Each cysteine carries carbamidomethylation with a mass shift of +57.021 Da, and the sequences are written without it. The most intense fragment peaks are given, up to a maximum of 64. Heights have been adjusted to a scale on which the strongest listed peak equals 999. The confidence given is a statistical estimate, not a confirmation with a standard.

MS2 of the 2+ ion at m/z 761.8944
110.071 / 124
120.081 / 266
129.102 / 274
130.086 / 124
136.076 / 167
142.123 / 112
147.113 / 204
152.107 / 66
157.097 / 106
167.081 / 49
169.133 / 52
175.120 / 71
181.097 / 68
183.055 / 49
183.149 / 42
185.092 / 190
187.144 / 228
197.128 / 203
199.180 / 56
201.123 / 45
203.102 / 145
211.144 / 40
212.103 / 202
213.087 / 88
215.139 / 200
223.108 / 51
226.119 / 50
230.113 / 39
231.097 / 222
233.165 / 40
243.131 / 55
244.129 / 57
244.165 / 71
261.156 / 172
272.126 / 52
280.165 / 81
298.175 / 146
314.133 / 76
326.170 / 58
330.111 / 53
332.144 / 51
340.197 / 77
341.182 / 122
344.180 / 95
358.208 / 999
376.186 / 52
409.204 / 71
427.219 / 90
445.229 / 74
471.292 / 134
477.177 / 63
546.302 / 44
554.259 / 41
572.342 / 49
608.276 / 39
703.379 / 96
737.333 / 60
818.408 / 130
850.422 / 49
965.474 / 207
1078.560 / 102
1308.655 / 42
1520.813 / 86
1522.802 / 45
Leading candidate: LTTELFDMTLPNK
ID confidence: 99%
Molecular formula: C68H111N15O22S; Explained intensity: 73%; Bonds covered: 10 of 12; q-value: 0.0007; Neutral mass: 1521.774 Da; Residues whose order the peaks leave open: L1-T2, T3-E4
Labelled peaks:
  147.113 y(1) +K
  261.156 y(2) +N
  358.208 y(3) +P
  471.292 y(4) +L
  572.342 y(5) +T
  703.379 y(6) +M
  818.408 y(7) +D
  965.474 y(8) +F
  1078.560 y(9) +L
  1308.655 y(11) +TE
  215.139 b(2) +LT
  445.229 b(4) +TE
  129.102 y(1)-H2O
  130.086 y(1)-NH3
  244.129 y(2)-NH3
  340.197 y(3)-H2O
  341.182 y(3)-NH3
  197.128 b(2)-H2O
  298.175 b(3)-H2O
  427.219 b(4)-H2O
  187.144 a(2)
  183.149 int. LP-CO
  185.092 int. TT-H2O
  203.102 int. TT
  211.144 int. LP
  212.103 int. PN
  213.087 int. TE-H2O
  231.097 int. TE
  314.133 int. TTE-H2O
  326.170 int. TEL-H2O
  332.144 int. TTE
  344.180 int. TEL
  376.186 int. LFD
  120.081 F immonium

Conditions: Species listed for the study: Spodoptera frugiperda and Trichoplusia ni. The sample: strain: Sf21; material: cells; extract: tryptic peptides, high pH reversed-phase prefractionated; method: MaxQuant Andromeda peak list, HCD FTMS. Protein digestion was performed with trypsin. These are deconvoluted peaks, so an ion of higher charge, the precursor included, can appear at its 1+ m/z.